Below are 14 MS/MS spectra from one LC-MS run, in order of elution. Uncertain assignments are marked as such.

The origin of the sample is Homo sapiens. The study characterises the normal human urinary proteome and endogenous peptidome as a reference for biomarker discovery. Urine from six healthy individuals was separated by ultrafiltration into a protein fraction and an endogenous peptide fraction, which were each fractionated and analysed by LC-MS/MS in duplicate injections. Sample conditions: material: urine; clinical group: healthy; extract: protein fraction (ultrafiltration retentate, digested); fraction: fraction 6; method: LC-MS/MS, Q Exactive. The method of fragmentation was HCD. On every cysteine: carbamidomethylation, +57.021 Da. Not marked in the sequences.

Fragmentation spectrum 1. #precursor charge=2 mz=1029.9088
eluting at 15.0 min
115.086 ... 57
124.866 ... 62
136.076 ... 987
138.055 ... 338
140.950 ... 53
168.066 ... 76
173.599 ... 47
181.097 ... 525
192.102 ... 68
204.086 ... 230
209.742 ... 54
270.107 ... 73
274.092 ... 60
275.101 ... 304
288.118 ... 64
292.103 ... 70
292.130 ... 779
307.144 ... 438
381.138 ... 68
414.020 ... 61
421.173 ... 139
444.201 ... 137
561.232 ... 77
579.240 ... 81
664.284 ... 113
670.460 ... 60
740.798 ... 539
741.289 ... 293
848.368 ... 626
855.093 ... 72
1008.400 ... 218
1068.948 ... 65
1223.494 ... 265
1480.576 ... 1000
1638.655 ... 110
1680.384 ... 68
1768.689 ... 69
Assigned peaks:
mz,ion
136.076,immonium Y
270.107,int. EGT-H2O
275.101,b2-NH3
288.118,int. EGT
292.130,b2
307.144,y2
421.173,b3
444.201,y3
561.232,b5-H2O
579.240,b5
664.284,y5
740.798,y12²⁺
848.368,y7
1008.400,y8
1223.494,y10
1480.576,y12
1638.655,y14
Assignment: YQEGTPCSQCPSGYHCK (near certain)
Intensity explained: 71% | Backbone bonds with an ion: 9 of 16

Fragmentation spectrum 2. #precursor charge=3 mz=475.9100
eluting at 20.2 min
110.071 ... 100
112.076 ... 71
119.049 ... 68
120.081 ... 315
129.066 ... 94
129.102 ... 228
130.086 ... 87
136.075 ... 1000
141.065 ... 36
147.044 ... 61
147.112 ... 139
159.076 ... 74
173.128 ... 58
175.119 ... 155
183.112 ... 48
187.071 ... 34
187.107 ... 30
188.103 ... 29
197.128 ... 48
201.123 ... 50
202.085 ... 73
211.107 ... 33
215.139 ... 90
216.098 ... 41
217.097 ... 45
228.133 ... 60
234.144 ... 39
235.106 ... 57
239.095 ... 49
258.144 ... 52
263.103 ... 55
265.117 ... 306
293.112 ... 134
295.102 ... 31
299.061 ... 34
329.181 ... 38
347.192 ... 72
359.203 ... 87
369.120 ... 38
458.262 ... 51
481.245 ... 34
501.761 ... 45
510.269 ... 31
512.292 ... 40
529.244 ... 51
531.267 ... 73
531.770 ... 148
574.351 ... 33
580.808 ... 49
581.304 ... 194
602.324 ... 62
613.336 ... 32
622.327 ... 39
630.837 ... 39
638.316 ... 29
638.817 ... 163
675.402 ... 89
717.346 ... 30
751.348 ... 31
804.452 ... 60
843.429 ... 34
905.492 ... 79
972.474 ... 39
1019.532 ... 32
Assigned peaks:
mz,ion
129.102,y1-H2O
130.086,y1-NH3
136.075,immonium Y
147.112,y1
173.128,int. TV-CO
183.112,int. TV-H2O
188.103,int. NT-CO
201.123,int. TV
216.098,int. NT
228.133,int. LN
258.144,y2-H2O
265.117,a2
293.112,b2
329.181,y3-H2O
347.192,y3
458.262,y4-NH3
501.761,y9-NH3²⁺
510.269,y9²⁺
574.351,y5
622.327,y11-H2O²⁺
675.402,y6
804.452,y7
905.492,y8
1019.532,y9
Assignment: YELNTETVKAEK isolated at M+1 (toss-up); or YELN[Deamidated]TETVKAEK (long shot)
The extra dalton could be deamidation or an isotope peak.

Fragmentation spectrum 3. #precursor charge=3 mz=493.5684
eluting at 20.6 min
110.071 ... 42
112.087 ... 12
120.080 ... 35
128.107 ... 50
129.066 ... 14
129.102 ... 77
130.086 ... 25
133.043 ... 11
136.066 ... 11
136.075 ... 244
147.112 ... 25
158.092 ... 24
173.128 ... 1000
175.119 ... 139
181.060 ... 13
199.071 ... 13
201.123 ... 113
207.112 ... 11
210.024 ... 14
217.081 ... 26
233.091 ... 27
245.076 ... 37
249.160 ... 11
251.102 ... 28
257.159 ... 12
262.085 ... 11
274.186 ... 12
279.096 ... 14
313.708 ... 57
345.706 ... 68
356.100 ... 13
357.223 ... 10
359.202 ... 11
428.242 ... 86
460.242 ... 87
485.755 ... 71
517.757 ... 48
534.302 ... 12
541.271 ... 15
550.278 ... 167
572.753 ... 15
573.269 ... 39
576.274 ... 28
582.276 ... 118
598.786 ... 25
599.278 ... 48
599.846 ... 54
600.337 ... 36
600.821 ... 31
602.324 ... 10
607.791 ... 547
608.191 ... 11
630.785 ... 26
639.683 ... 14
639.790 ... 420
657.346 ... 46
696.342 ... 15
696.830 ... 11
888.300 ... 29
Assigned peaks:
mz,ion
112.087,immonium R-NH3
158.092,y1-NH3
173.128,a2
175.119,y1
201.123,b2
217.081,int. DE-CO
245.076,int. DE
257.159,y2-NH3
274.186,y2
313.708,y5-CH4SO²⁺
345.706,y5²⁺
357.223,y3-CH4SO
428.242,y7-CH4SO²⁺
460.242,y7²⁺
485.755,y8-CH4SO²⁺
517.757,y8²⁺
534.302,y4
550.278,y9-CH4SO²⁺
573.269,y9-H2O²⁺
582.276,y9²⁺
607.791,y10-CH4SO²⁺
630.785,y10-H2O²⁺
639.790,y10²⁺
Assignment: SLDEDNDRLM[Oxidation]VR (near certain)
Intensity explained: 74% | Backbone bonds with an ion: 8 of 11

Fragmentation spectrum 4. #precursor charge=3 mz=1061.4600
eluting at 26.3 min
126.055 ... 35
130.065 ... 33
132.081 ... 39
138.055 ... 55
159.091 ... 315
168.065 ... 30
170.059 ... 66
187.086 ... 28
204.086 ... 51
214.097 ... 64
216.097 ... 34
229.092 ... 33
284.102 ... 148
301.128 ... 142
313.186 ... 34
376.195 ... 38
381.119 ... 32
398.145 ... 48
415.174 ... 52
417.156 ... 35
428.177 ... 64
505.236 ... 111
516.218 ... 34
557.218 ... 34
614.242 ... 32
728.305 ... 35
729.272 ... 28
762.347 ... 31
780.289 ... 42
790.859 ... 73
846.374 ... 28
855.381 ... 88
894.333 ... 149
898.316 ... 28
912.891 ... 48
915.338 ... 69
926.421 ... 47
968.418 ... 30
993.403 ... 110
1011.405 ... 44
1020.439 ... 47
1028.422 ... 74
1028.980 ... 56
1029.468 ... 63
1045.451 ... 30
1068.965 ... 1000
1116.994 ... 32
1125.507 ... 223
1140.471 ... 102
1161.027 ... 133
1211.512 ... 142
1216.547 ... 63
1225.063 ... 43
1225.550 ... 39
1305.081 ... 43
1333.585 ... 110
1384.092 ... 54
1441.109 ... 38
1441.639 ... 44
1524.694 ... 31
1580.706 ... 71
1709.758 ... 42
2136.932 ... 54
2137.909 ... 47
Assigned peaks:
mz,ion
159.091,immonium W
216.097,int. NT
229.092,int. NN
284.102,b2-NH3
301.128,b2
313.186,int. QAL
376.195,y3
398.145,b3-NH3
415.174,b3
417.156,int. GCQA
428.177,int. PSQD
505.236,y4
516.218,b4
557.218,int. PSQDE
614.242,int. PSQDEG
762.347,y13²⁺
780.289,y6
790.859,y14²⁺
846.374,y15-H2O²⁺
855.381,y15²⁺
894.333,y7
912.891,y16²⁺
915.338,b8-NH3
968.418,y17-NH3²⁺
993.403,y8
1020.439,y18²⁺
1028.422,b9-NH3
1045.451,b9
1068.965,y19²⁺
1116.994,y20-NH3²⁺
1125.507,y20²⁺
1140.471,y9
1161.027,y21²⁺
1211.512,y10
1216.547,y22-NH3²⁺
1225.063,y22²⁺
1305.081,y23²⁺
1333.585,y24²⁺
1384.092,y25²⁺
1441.109,y26²⁺
1580.706,y14
1709.758,y15
2136.932,y19
Assignment: WNNTGCQALPSQDEGPSKAFVNCDENSR isolated at M+1 (very likely)
Intensity explained: 82% | Backbone bonds with an ion: 20 of 27

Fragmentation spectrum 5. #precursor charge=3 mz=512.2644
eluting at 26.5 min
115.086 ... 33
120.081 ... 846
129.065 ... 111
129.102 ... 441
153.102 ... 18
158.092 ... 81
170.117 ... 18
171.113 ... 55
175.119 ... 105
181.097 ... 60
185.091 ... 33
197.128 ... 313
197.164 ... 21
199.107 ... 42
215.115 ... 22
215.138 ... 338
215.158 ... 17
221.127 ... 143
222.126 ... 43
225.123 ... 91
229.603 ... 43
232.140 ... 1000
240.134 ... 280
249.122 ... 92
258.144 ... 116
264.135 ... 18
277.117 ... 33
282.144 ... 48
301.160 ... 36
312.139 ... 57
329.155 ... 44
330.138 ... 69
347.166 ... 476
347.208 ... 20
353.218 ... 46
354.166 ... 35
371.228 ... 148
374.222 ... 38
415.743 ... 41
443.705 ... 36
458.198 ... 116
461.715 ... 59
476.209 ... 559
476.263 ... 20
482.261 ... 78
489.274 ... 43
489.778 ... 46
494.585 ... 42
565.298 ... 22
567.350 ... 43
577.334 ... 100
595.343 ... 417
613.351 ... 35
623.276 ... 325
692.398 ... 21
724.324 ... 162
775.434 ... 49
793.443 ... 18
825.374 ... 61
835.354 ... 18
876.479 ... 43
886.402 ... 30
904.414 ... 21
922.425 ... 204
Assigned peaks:
mz,ion
120.081,immonium F
158.092,y1-NH3
171.113,int. PT-CO
175.119,y1
181.097,int. PT-H2O
199.107,int. PT
215.115,y2-NH3
215.138,a2
221.127,int. TF-CO
225.123,b2-H2O
229.603,y4-H2O²⁺
232.140,y2
240.134,int. EK-H2O
249.122,int. TF
258.144,int. EK
277.117,int. FE
312.139,y5²⁺
329.155,y3-H2O
330.138,y3-NH3
347.166,y3
353.218,int. IEK-H2O
354.166,b3-H2O
371.228,int. IEK
458.198,y4-H2O
461.715,y8²⁺
476.209,y4
482.261,b4-H2O
595.343,b5-H2O
613.351,b5
623.276,y5
692.398,b6-H2O
724.324,y6
793.443,b7-H2O
825.374,y7
904.414,y8-H2O
922.425,y8
Assignment: EIEKIPTTFEN[Deamidated]GR (near certain)
Intensity explained: 78% | Backbone bonds with an ion: 8 of 12

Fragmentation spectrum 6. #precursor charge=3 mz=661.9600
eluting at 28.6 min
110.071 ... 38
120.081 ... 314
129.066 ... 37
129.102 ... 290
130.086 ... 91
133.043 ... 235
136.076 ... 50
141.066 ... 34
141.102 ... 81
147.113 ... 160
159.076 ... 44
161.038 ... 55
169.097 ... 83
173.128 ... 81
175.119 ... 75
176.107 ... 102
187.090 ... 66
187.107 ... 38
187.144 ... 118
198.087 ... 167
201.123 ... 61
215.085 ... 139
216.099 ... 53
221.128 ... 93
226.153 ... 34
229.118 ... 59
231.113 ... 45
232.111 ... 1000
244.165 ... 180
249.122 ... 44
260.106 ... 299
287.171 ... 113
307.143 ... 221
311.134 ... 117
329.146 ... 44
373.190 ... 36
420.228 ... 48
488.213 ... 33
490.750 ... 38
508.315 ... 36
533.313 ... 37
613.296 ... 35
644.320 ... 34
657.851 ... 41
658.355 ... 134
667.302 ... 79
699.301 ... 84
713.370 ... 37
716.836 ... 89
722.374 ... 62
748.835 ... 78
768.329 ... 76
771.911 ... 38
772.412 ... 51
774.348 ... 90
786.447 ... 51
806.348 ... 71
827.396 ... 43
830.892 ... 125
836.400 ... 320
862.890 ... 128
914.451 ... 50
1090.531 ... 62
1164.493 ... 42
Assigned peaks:
mz,ion
129.102,y1-H2O
130.086,y1-NH3
133.043,a1
147.113,y1
232.111,a2
260.106,b2
307.143,y2
373.190,b3
420.228,y3
488.213,b4
533.313,y4
667.302,y12-CH4SO²⁺
699.301,y12²⁺
716.836,y13-CH4SO²⁺
748.835,y13²⁺
774.348,y14-CH4SO²⁺
806.348,y14²⁺
830.892,y15-CH4SO²⁺
862.890,y15²⁺
1090.531,y10
Assignment: CVLDVCM[Oxidation]GGGDRDILCK (very likely)
Intensity explained: 49% | Backbone bonds with an ion: 9 of 16

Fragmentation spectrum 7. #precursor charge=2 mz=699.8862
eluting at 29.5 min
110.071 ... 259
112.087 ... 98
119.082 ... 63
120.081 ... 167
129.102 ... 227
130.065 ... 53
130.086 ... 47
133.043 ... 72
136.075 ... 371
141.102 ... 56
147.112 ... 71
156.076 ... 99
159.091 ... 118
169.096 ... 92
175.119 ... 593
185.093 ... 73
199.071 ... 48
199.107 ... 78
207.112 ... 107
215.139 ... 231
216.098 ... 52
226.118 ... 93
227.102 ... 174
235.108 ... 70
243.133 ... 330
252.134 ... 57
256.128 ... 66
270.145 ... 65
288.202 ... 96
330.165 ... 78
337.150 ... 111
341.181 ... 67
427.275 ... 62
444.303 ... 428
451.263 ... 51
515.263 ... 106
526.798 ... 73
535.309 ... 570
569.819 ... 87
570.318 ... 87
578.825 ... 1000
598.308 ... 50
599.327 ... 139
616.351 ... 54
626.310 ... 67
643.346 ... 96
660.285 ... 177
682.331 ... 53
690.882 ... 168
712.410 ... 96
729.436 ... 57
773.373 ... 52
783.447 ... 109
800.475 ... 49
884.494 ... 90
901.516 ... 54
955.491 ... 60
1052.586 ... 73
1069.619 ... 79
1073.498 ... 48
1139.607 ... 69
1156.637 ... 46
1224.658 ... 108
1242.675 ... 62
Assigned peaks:
mz,ion
112.087,immonium R-NH3
141.102,int. PA-CO
169.096,int. PA
175.119,y1
185.093,int. SP
215.139,a2
243.133,b2
252.134,int. PAT-H2O
256.128,int. SPA
270.145,int. PAT
330.165,b3
341.181,int. PATA
427.275,y3-NH3
444.303,y3
451.263,y8²⁺
526.798,y10-NH3²⁺
535.309,y10²⁺
569.819,y11-H2O²⁺
570.318,y11-H2O²⁺ iso1
578.825,y11²⁺
599.327,y5-NH3
616.351,y5
643.346,y12²⁺
690.882,parent-H2O²⁺
712.410,y6-NH3
729.436,y6
783.447,y7-NH3
800.475,y7
884.494,y8-NH3
901.516,y8
1052.586,y10-NH3
1069.619,y10
1139.607,y11-NH3
1156.637,y11
1224.658,b12
Assignment: LESPATALGDIRR (near certain)
Intensity explained: 64% | Backbone bonds with an ion: 9 of 12

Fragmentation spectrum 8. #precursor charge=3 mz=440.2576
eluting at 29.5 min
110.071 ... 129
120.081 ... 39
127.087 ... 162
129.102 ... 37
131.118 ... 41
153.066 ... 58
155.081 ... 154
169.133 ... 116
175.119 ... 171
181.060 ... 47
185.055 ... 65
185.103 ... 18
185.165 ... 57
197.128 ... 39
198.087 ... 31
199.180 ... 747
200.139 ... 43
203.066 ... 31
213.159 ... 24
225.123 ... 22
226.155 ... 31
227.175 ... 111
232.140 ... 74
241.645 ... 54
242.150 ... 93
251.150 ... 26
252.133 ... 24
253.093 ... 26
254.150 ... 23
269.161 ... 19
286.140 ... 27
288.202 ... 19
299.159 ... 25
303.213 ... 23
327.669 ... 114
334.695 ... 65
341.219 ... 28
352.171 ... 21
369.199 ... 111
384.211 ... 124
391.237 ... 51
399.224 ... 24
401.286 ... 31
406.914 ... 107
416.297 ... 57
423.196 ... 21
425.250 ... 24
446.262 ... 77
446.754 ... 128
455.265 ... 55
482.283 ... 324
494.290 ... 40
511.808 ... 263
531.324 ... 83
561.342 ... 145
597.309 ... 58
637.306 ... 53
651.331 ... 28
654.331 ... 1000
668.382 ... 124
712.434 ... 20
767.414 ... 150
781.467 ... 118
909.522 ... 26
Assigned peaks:
mz,ion
110.071,immonium H
175.119,y1
198.087,b2
200.139,y3-NH3²⁺
269.161,a3
303.213,y2
334.695,y5²⁺
341.219,int. VLQ
391.237,y6²⁺
406.914,y10³⁺
416.297,y3
446.262,y7-H2O²⁺
446.754,y7-NH3²⁺
455.265,y7²⁺
511.808,y8²⁺
531.324,y4
561.342,y9²⁺
668.382,y5
781.467,y6
909.522,y7
Assignment: [Carbamyl]-GPVLQLHDLKR (near certain)
Intensity explained: 29% | Backbone bonds with an ion: 10 of 10

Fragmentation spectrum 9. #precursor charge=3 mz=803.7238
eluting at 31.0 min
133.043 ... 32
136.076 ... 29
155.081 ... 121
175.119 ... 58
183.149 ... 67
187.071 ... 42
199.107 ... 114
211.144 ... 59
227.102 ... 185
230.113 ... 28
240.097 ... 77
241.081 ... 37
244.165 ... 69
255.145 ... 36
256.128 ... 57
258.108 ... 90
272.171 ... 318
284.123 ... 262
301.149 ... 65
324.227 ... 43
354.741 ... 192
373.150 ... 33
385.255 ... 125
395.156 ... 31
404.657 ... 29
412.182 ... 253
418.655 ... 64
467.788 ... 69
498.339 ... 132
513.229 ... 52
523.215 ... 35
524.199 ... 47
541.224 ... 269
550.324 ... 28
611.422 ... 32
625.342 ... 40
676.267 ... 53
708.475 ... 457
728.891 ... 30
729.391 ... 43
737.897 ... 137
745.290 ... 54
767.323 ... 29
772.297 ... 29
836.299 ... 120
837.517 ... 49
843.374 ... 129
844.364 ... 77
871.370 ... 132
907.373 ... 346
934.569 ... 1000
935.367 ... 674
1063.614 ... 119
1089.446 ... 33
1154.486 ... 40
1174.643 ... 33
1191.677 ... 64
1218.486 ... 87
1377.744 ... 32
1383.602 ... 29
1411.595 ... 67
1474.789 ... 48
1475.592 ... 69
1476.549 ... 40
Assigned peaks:
mz,ion
133.043,immonium C(cam)
155.081,b2-CH4SO
175.119,y1
183.149,int. PI-CO
187.071,int. AD
199.107,int. EP-CO
211.144,int. PI
227.102,int. EP
230.113,int. EQ-CO
240.097,int. EQ-H2O
255.145,y2-NH3
258.108,int. EQ
272.171,y2
284.123,int. PGE
324.227,int. PIL
354.741,y6²⁺
385.255,y3
412.182,int. PGEQ
418.655,b7²⁺
467.788,y8²⁺
498.339,y4
541.224,int. PGEQE
550.324,int. PEPIL
611.422,y5
676.267,b6
708.475,y6
728.891,y13-H2O²⁺
729.391,y13-NH3²⁺
737.897,y13²⁺
772.297,b7-CH4SO
836.299,b7
837.517,y7
871.370,b8-CH4SO
907.373,a8
934.569,y8
935.367,b8
1063.614,y9
1089.446,b10
1154.486,b11-CH4SO
1174.643,y10-NH3
1191.677,y10
1218.486,b11
1377.744,y12
1411.595,b13-CH4SO
1474.789,y13
1475.592,b13
Assignment: M[Oxidation]ADRGECVPGEQEPEPILIPR (near certain)
Intensity explained: 88% | Backbone bonds with an ion: 15 of 20

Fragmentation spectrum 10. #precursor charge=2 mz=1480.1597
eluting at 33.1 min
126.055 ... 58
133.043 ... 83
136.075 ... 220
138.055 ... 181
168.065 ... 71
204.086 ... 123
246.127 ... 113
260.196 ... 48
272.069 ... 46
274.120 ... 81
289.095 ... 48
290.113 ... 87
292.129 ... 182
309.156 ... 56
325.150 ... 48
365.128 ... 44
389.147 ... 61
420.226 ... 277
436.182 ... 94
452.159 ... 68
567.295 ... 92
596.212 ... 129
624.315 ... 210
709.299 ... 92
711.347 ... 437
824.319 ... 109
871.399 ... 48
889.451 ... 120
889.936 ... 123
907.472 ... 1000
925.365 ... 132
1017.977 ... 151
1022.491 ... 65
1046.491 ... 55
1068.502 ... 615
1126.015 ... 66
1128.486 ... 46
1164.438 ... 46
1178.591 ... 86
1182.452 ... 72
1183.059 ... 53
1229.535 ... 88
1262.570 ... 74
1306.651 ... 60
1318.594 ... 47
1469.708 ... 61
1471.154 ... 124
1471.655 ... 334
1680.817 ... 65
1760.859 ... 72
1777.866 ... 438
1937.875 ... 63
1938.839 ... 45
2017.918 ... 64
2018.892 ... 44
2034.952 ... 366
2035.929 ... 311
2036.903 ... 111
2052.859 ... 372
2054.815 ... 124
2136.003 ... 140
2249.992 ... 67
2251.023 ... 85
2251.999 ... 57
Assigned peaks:
mz,ion
133.043,immonium C(cam)
136.075,immonium Y
246.127,int. CI-CO
260.196,y2
274.120,int. CI
289.095,int. QC
290.113,b3-H2O
292.129,int. YQ
309.156,int. PPN
365.128,int. GFC
389.147,int. CID
420.226,y3
436.182,b4
452.159,int. YQC
567.295,y4
596.212,b5
624.315,y5
709.299,b6
711.347,y6
824.319,b7
907.472,y8
925.365,b8
1017.977,y17²⁺
1022.491,y9
1068.502,y18²⁺
1126.015,y19²⁺
1164.438,b10-H2O
1178.591,y10
1182.452,b10
1262.570,y21²⁺
1306.651,y11
1469.708,y12
1471.154,parent-H2O²⁺
1471.655,parent-NH3²⁺
1680.817,y14
1777.866,y15
1937.875,y16
2017.918,y17-NH3
2034.952,y17
2052.859,b17
2136.003,y18
2251.023,y19
Assignment: GSYQCIDTPCPPNYQRDPVSGFCLK (near certain)
Intensity explained: 78% | Backbone bonds with an ion: 18 of 24

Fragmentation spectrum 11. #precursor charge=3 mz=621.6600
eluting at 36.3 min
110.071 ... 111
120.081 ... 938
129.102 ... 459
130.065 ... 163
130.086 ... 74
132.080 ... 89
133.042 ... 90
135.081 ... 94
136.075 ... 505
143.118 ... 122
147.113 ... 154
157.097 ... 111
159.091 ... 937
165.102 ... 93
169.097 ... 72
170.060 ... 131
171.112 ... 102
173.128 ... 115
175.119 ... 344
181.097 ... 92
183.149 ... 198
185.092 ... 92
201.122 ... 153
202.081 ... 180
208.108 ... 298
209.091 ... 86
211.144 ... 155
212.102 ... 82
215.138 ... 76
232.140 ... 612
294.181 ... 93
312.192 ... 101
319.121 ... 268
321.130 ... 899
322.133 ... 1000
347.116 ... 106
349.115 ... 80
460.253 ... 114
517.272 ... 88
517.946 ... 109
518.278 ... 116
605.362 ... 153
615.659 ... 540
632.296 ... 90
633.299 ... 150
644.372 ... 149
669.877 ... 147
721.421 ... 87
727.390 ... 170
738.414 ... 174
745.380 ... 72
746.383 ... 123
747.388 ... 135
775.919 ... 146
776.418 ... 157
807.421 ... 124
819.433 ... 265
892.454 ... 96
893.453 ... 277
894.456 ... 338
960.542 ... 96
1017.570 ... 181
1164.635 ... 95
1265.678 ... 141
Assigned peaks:
mz,ion
175.119,y1
208.108,b2-H2O
209.091,b2-NH3
232.140,y2
460.253,y4
605.362,y11²⁺
615.659,parent-H2O³⁺
644.372,y6
669.877,y12²⁺
727.390,y13²⁺
775.919,y14²⁺
776.418,y14²⁺ iso1
807.421,b15-H2O²⁺
819.433,y15²⁺
Assignment: QPSPDEARPLQALLDGR (near certain)
Intensity explained: 24% | Backbone bonds with an ion: 9 of 16

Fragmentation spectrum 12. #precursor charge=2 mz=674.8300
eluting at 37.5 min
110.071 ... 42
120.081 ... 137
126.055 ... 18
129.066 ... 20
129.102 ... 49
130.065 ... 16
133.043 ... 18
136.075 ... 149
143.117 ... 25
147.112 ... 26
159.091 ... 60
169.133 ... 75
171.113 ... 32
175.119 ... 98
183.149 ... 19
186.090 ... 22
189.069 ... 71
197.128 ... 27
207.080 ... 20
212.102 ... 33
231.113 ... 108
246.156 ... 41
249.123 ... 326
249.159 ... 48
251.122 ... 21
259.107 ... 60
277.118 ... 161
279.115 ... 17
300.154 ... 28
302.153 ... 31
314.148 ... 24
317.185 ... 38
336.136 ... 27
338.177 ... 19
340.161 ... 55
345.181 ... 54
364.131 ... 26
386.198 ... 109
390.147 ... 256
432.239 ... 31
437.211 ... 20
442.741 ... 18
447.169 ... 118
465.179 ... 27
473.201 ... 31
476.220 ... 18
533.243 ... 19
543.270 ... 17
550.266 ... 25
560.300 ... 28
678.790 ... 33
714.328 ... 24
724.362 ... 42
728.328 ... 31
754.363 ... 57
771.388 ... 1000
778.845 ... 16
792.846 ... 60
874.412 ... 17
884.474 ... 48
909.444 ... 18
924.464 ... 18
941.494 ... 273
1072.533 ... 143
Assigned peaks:
mz,ion
120.081,immonium F
143.117,int. GL-CO
159.091,immonium W
171.113,int. GL
175.119,y1
189.069,int. MG
212.102,int. PN
246.156,y2
249.123,a2
251.122,int. FM-CO
259.107,b2-H2O
277.118,b2
279.115,int. FM
302.153,int. MGL
336.136,int. FMG
340.161,int. PNQ
386.198,y6²⁺
390.147,b3-H2O
432.239,y3
442.741,y7²⁺
447.169,b4-H2O
465.179,b4
543.270,y4-NH3
754.363,y6-NH3
771.388,y6
884.474,y7
924.464,y8-NH3
941.494,y8
1072.533,y9
Assignment: EFMGLPNQWAR (near certain)
Intensity explained: 73% | Backbone bonds with an ion: 7 of 10

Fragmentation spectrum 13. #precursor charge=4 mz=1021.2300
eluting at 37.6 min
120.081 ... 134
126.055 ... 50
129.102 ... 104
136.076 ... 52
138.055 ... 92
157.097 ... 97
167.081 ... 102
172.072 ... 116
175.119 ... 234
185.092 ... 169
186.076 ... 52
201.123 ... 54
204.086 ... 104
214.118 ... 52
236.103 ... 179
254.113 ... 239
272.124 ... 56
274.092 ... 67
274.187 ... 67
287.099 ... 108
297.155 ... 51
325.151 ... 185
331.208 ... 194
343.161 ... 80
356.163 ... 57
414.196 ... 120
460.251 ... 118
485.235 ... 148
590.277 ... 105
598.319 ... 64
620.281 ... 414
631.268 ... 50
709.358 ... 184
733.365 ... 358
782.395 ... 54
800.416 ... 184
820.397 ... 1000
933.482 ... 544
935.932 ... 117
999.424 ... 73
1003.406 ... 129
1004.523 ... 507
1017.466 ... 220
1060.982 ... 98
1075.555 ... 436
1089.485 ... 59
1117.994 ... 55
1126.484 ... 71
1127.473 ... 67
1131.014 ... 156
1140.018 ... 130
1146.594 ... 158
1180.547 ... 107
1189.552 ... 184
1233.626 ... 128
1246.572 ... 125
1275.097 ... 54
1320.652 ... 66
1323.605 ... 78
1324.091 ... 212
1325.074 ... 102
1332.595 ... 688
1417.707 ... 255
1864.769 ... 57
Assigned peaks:
mz,ion
120.081,immonium F
129.102,int. GV-CO
136.076,immonium Y
157.097,int. GV
167.081,int. PS-H2O
172.072,int. NG
175.119,y1
185.092,int. PS
201.123,int. TV
214.118,int. VN
254.113,int. PSS-H2O
272.124,int. PSS
274.187,y2
287.099,int. NGD
331.208,y3
343.161,b4-NH3
414.196,int. PSSAA
460.251,y4
485.235,int. PSSAAA
590.277,b6
620.281,y5
709.358,y14²⁺
733.365,y6
800.416,b8
820.397,y7
933.482,y8
935.932,b17²⁺
1004.523,y9
1017.466,b18²⁺
1060.982,b19²⁺
1075.555,y10
1089.485,b20²⁺
1131.014,b21-H2O²⁺
1140.018,b21²⁺
1146.594,y11
1180.547,b22-H2O²⁺
1189.552,b22²⁺
1233.626,y12
1246.572,b23²⁺
1320.652,y13
1324.091,b25-NH3²⁺
1332.595,b25²⁺
1417.707,y14
Assignment: KSGSETPLPETDLAHCFYSGTVNGDPSSAAALSLCEGVR isolated at M+1 (very likely)
Intensity explained: 84% | Backbone bonds with an ion: 23 of 38

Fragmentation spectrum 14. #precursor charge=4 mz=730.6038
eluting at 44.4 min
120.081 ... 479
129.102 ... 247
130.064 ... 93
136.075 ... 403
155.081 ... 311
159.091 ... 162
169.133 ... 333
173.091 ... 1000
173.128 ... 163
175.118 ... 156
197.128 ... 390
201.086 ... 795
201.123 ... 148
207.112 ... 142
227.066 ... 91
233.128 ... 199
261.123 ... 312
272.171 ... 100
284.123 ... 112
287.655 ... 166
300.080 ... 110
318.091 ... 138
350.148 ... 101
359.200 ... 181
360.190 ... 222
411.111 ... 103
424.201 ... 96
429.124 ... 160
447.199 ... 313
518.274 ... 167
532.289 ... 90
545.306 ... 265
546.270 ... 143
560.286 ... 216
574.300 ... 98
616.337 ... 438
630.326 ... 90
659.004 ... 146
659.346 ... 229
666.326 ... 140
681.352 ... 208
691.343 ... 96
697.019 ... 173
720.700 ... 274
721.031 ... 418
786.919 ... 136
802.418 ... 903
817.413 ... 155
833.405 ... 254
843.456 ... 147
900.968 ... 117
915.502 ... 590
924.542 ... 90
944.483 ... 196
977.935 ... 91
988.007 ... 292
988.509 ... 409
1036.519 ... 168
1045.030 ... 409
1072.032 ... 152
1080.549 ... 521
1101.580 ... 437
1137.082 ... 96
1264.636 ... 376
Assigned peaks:
mz,ion
173.091,a2
175.118,y1
201.086,b2
287.655,y4²⁺
300.080,int. DDS-H2O
318.091,int. DDS
424.201,y7²⁺
574.300,y4
659.004,y17³⁺
666.326,y11²⁺
697.019,y18³⁺
720.700,y19³⁺
721.031,y19³⁺ iso1
786.919,y13²⁺
843.456,y14²⁺
900.968,y15²⁺
944.483,y16²⁺
988.007,y17²⁺
988.509,y17²⁺ iso1
1036.519,y18-NH3²⁺
1045.030,y18²⁺
1072.032,y19-NH3²⁺
1080.549,y19²⁺
1137.082,y20²⁺
Assignment: AEEDDSLANSSDLLKELLETGDNRER (near certain)
Intensity explained: 40% | Backbone bonds with an ion: 13 of 25
Likely interfering peptide: VPYWLWASVSPR, 2+, precursor 730.89. Ions: b2 197.128, y2 272.171, y3 359.200, b3 360.190, y5 545.306, b4 546.270, y6 616.337, y7 802.418, y8 915.502, y9 1101.580, y10 1264.636